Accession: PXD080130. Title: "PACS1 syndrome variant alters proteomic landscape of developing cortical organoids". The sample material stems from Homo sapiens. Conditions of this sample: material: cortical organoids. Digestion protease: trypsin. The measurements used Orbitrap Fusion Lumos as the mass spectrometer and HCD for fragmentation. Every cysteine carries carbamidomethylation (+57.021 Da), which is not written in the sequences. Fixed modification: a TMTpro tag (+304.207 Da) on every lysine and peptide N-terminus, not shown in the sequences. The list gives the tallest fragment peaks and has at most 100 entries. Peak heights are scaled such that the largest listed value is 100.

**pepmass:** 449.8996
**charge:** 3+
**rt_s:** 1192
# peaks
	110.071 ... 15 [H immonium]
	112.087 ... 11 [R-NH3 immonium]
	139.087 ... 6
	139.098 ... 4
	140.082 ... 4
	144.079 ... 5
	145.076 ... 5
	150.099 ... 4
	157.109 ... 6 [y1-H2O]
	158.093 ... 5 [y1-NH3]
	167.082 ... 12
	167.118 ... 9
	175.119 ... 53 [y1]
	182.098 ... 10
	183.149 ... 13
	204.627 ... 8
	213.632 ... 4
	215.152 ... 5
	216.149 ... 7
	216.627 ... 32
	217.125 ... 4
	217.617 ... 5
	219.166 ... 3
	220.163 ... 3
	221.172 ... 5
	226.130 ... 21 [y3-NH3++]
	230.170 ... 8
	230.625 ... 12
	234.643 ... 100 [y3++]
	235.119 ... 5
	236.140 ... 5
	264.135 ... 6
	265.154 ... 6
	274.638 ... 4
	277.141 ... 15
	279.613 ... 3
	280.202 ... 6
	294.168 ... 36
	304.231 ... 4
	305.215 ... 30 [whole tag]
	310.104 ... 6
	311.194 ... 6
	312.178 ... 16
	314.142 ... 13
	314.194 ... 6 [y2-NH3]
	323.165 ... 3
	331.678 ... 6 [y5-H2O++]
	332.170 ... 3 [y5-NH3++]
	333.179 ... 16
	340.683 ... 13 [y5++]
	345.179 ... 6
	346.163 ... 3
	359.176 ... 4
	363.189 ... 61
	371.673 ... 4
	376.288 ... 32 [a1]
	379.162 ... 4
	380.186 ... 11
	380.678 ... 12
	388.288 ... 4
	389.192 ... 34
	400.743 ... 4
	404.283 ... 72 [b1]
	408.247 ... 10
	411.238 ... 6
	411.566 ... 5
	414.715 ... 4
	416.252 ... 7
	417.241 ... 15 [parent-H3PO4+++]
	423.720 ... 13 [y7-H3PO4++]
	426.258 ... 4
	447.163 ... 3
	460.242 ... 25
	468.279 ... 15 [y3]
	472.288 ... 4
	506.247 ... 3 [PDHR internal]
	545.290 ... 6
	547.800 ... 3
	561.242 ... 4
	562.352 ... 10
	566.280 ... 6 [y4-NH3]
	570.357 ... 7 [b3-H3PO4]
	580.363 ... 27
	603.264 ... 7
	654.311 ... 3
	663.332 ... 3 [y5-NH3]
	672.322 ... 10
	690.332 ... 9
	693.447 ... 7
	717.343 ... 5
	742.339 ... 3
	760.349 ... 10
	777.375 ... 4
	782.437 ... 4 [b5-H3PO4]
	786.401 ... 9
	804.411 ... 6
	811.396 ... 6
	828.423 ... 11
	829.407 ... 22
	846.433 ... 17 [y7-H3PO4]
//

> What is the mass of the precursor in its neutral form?
1346.677 Da = 3 × (m/z − 1.00728).

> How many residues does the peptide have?
Number of residues: 8.

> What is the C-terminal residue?
R = arginine.

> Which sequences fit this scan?
VPS[Phospho]PDHRR
Conf.: good

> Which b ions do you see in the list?
b1.